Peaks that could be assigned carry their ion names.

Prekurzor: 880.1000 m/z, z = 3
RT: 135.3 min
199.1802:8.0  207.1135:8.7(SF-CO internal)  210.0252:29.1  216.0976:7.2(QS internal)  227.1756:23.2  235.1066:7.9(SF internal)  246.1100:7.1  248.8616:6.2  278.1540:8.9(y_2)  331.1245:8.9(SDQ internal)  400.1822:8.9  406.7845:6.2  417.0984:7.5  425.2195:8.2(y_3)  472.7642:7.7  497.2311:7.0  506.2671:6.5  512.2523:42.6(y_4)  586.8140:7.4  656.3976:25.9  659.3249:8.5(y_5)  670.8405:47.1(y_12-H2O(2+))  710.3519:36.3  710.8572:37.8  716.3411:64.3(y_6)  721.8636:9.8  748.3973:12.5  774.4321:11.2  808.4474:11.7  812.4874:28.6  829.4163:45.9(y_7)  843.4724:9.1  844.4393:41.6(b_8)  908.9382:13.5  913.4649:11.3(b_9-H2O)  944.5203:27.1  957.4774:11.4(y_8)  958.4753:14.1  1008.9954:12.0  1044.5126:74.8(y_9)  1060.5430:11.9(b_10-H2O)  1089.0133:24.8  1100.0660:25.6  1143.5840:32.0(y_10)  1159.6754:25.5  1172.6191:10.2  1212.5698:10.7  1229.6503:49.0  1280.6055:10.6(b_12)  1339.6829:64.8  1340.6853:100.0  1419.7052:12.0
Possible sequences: {"TALKSDEVSFSDQSVSQIGFSFMK": "strong"}
Chemical formula: C116H180N28O40S
Theoretical neutral mass: 2637.2632 Da
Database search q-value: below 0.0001
Observed mass: 2637.278 Da

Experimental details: Sample: Caenorhabditis elegans. For digestion, trypsin was used. Acquired on Q Exactive.